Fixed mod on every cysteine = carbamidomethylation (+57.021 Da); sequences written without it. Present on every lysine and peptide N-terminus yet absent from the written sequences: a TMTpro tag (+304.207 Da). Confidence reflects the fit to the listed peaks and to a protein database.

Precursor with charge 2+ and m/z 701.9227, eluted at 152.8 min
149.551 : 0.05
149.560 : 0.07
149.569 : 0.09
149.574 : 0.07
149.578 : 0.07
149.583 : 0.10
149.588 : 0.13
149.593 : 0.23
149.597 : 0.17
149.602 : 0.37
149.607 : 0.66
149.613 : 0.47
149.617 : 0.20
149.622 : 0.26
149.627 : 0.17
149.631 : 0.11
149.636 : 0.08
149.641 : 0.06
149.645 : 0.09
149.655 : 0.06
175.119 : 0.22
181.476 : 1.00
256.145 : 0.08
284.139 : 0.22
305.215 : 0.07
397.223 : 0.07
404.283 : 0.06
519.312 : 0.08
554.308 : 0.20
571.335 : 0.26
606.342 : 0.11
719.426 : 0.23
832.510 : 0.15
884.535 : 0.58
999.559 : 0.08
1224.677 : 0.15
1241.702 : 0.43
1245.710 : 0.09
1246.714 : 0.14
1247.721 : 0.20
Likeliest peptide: VDSLIPWIR - 99%
Mods: only the fixed ones
Formula: C60[13C]7H108N14[15N]2O16
Monoisotopic mass: 1401.8305 Da
Backbone bonds with an ion: 6 of 8
From protein: Microtubule-actin cross-linking factor 1, isoforms 1/2/3/4 (Macf1, Q9QXZ0)
Protein positions: 323-331
Neutral mass: 1401.831 Da
Peak labels: 884.535 = y7, 571.335 = y4, 719.426 = b4, 175.119 = y1, 554.308 = y4-NH3, 832.510 = b5, 606.342 = b3, 999.559 = y8, 519.312 = b2, 305.215 = intact tag, 397.223 = int(IPW), 404.283 = b1

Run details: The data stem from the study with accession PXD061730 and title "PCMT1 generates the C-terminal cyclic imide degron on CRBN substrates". Species listed for the study: Homo sapiens and Mus musculus. Sample details: run type: fraction series; material: hippocampus; tmt channels: wild type and Crbn knockout mice (4 each); fraction: 10. The proteins underwent trypsin digestion. Instrument: Orbitrap Eclipse, HCD.